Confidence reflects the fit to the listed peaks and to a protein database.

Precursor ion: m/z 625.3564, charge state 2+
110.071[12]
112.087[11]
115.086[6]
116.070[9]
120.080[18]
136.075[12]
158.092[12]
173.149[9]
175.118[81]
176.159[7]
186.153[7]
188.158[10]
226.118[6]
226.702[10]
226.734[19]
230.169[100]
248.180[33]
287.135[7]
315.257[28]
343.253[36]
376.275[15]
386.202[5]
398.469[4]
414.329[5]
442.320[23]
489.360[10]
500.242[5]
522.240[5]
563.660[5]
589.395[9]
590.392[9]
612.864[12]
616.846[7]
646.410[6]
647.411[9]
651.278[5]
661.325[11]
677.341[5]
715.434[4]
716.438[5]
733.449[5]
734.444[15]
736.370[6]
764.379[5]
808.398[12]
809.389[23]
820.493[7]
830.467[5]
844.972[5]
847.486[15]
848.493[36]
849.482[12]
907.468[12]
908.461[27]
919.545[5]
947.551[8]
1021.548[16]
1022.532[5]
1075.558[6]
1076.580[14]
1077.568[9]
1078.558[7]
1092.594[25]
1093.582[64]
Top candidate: [TMT6plex]-LVFGSNVER (99%)
Modifications: a TMT 6/10/11-plex tag on the N-terminus | Formula: C53[13C]4H93N14[15N]O16 | Calculated mass: 1248.7029 Da | Error: -3.7 ppm | Matched intensity: 44% | Order not fixed by the main ion series: V7-E8
Assigned peaks:
112.087 R-NH3 immonium
120.080 F immonium
158.092 y1-NH3
175.118 y1
230.169 cleaved tag
287.135 y2-NH3
315.257 a1
343.253 b1
386.202 y3-NH3
414.329 a2
442.320 b2
500.242 y4-NH3
589.395 b3
616.846 prec-NH3(2+)
646.410 b4
661.325 y6
715.434 b5-H2O
733.449 b5
808.398 y7
830.467 b6-NH3
847.486 b6
907.468 y8

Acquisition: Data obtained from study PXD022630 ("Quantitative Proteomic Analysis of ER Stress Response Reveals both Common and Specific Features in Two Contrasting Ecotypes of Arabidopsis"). Sampled organism(s): Arabidopsis thaliana. Recorded for this sample: material: whole seedlings. Digestion was done with trypsin. The peptide ions were fragmented by HCD; the mass spectrometer was Q Exactive.